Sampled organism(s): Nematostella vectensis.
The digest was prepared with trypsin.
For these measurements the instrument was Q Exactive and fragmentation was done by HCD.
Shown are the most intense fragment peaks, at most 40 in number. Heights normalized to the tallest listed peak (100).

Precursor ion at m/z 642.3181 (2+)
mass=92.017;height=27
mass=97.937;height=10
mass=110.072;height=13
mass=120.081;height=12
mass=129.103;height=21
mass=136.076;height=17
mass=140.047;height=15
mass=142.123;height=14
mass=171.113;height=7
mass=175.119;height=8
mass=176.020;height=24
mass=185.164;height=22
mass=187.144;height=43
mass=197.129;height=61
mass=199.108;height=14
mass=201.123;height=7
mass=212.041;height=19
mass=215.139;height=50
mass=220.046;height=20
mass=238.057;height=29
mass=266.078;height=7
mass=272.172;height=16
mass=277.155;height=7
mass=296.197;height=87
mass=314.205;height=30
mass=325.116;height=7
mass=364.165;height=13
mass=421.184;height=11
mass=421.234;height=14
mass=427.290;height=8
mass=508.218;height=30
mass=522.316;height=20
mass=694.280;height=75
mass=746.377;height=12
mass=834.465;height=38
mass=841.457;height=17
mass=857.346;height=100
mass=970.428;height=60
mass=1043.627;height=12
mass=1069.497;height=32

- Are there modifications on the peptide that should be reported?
  Yes, namely carbamidomethylation on C10.

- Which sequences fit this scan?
  ITVLYGESGC(cam)GK, probability 99%

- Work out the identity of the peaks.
  364.165 y3 | 421.184 y4 | 508.218 y5 | 694.280 y7 | 857.346 y8 | 970.428 y9 | 1069.497 y10 | 215.139 b2 | 314.205 b3 | 427.290 b4 | 129.103 y1-H2O | 197.129 b2-H2O | 296.197 b3-H2O | 187.144 a2 | 201.123 internal TV | 277.155 internal LY | 136.076 imm(Y)